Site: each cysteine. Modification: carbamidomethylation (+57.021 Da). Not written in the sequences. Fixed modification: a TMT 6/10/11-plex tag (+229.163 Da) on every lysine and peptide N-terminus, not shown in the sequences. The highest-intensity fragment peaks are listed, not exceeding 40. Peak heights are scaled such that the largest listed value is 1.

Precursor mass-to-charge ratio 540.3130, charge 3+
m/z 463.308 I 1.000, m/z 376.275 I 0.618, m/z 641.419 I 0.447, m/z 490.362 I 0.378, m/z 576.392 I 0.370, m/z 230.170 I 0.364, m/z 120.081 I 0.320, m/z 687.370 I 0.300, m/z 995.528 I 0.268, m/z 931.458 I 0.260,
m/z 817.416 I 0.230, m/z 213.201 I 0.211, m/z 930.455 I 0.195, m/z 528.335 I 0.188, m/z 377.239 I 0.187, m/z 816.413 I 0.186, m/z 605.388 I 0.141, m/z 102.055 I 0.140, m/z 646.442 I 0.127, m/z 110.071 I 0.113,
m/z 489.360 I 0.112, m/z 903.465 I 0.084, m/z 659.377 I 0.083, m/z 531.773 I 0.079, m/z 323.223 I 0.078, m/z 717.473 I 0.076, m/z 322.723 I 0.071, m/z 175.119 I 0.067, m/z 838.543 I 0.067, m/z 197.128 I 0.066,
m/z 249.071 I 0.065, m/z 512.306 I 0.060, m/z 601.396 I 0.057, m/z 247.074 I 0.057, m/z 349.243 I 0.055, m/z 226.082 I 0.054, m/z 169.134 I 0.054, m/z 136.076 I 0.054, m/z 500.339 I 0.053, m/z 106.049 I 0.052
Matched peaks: 102.055 -> imm(E), 120.081 -> imm(F), 136.076 -> imm(Y), 230.170 -> whole tag, 349.243 -> a(1), 376.275 -> y(1), 377.239 -> b(1), 463.308 -> y(2), 512.306 -> a(2), 576.392 -> y(3), 659.377 -> a(3), 687.370 -> b(3), 816.413 -> b(4), 930.455 -> b(5)
Candidate sequences:
1. FYFENLLSK	secure
Modified residues: only the fixed ones
Molecular formula: C73[13C]8H121N13[15N]2O19
Monoisotopic mass: 1617.9172 Da
Precursor error: -0.0 ppm
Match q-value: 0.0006
Protein match: Calcium/calmodulin-dependent protein kinase type II subunit gamma (CAMK2G, Q13555)
Protein's organism: Homo sapiens
Neutral mass: 1617.917 Da
Residues whose order the peaks leave open: Y2-F3

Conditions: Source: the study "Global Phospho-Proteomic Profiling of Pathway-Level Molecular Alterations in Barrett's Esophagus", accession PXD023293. The material is from Homo sapiens. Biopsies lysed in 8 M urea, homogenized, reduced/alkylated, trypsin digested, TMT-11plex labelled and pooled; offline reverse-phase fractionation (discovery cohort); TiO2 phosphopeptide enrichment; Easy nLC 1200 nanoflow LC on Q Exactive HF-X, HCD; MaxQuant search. Sample details: material: esophageal biopsy; multiplexed: Barrett's esophagus, paired adjacent normal and non-Barrett's control biopsies. Digestion enzyme: trypsin. MS/MS acquired on Q Exactive HF-X. These are deconvoluted peaks, so an ion of higher charge, the precursor included, can appear at its 1+ m/z.